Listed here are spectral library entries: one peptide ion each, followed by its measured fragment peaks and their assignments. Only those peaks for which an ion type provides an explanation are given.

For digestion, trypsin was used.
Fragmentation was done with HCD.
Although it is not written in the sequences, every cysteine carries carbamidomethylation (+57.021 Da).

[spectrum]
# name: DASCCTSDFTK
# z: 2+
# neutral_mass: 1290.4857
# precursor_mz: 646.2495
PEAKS
(120.081, 6)(Imm-F) (129.102, 59)(y1-H2O)
(130.086, 12)(y1-NH3) (133.043, 27)(Imm-C(cam))
(147.113, 26)(y1) (159.076, 70)(a2)
(187.071, 56)(b2) (220.074, 8)(SC-CO internal)
(230.059, 6)(SC-H2O internal) (246.108, 5)(a3)
(248.070, 26)(SC internal) (248.161, 23)(y2)
(256.093, 7)(b3-H2O) (274.103, 12)(b3)
(321.068, 5)(CC internal) (395.229, 21)(y3)
(464.146, 7)(CTSD internal) (500.694, 6)(y8-H2O²⁺)
(509.703, 23)(y8²⁺) (597.288, 38)(y5)
(698.336, 55)(y6) (840.361, 8)(y7-H2O)
(841.339, 11)(y7-NH3) (858.367, 100)(y7)
(1018.395, 42)(y8) (1087.416, 5)(y9-H2O)
(1105.428, 41)(y9)
How sure: very high

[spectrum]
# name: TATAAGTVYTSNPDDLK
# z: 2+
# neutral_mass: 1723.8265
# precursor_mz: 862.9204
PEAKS
(129.102, 12)(y1-H2O) (136.075, 7)(Imm-Y)
(145.097, 18)(a2) (147.113, 8)(y1)
(173.092, 36)(b2) (226.119, 10)(ATA-H2O internal)
(230.114, 5)(AGT internal) (244.128, 10)(ATA internal)
(256.129, 25)(b3-H2O) (260.197, 7)(y2)
(274.139, 18)(b3) (301.151, 6)(TAAG internal)
(327.166, 33)(b4-H2O) (328.113, 7)(PDD internal)
(345.178, 10)(b4) (398.203, 21)(b5-H2O)
(416.216, 9)(b5) (455.225, 10)(b6-H2O)
(556.274, 15)(b7-H2O) (569.293, 7)(y5-H2O)
(587.305, 47)(y5) (655.344, 13)(b8-H2O)
(701.350, 14)(y6) (788.377, 24)(y7)
(818.400, 6)(b9-H2O) (889.427, 36)(y8)
(1052.487, 100)(y9) (1151.558, 41)(y10)
(1252.601, 22)(y11) (1291.608, 17)(y12-H2O)
(1309.626, 67)(y12) (1380.667, 35)(y13)
(1451.686, 12)(y14)
How sure: very high

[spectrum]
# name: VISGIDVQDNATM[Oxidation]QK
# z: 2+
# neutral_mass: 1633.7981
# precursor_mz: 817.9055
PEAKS
(129.102, 13)(y1-H2O) (147.113, 8)(y1)
(171.113, 5)(GI internal) (185.165, 100)(a2)
(201.123, 8)(IS internal) (213.159, 46)(b2)
(229.118, 6)(ID internal) (258.144, 34)(y2-NH3)
(275.171, 9)(y2) (286.138, 11)(GID internal)
(300.191, 12)(b3) (329.219, 5)(a4)
(339.202, 18)(b4-H2O) (357.213, 43)(b4)
(371.228, 6)(ISGI internal) (373.172, 39)(SGID internal)
(422.205, 21)(y3) (442.301, 17)(a5)
(470.299, 8)(b5) (523.254, 25)(y4)
(567.313, 5)(b6-H2O) (585.326, 11)(b6)
(594.291, 14)(y5) (644.339, 8)(y6-CH4SO)
(708.335, 26)(y6) (759.363, 14)(y14-H2O²⁺)
(823.361, 46)(y7) (887.419, 18)(y8-CH4SO)
(933.411, 8)(y8-H2O) (934.394, 30)(y8-NH3)
(951.419, 66)(y8) (986.494, 14)(y9-CH4SO)
(1050.487, 38)(y9) (1101.517, 44)(y10-CH4SO)
(1147.508, 6)(y10-H2O) (1148.482, 9)(y10-NH3)
(1165.515, 88)(y10) (1214.595, 5)(y11-CH4SO)
(1271.615, 8)(y12-CH4SO) (1278.598, 10)(y11)
(1335.613, 17)(y12) (1358.655, 26)(y13-CH4SO)
(1405.612, 5)(y13-NH3) (1422.651, 51)(y13)
How sure: very high

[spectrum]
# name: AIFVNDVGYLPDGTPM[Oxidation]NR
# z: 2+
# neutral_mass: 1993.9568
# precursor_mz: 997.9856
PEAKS
(120.081, 50)(Imm-F) (136.076, 77)(Imm-Y)
(157.134, 17)(a2) (175.120, 20)(y1)
(185.128, 27)(b2) (214.119, 14)(VN internal)
(329.144, 7)(VND internal) (332.196, 38)(b3)
(476.215, 22)(FVND internal) (533.254, 26)(y4)
(627.320, 20)(y6-CH4SO) (660.336, 13)(b6)
(691.317, 31)(y6) (839.397, 52)(y8-CH4SO)
(903.396, 100)(y8) (952.485, 22)(y9-CH4SO)
(989.470, 13)(p-NH3²⁺) (1016.485, 33)(y9)
(1075.554, 12)(b10-NH3) (1172.575, 38)(y11-CH4SO)
(1179.561, 15)(y10) (1236.567, 58)(y11)
(1271.638, 12)(y12-CH4SO) (1335.631, 12)(y12)
(1500.701, 13)(y14-CH4SO) (1564.705, 14)(y14)
How sure: very high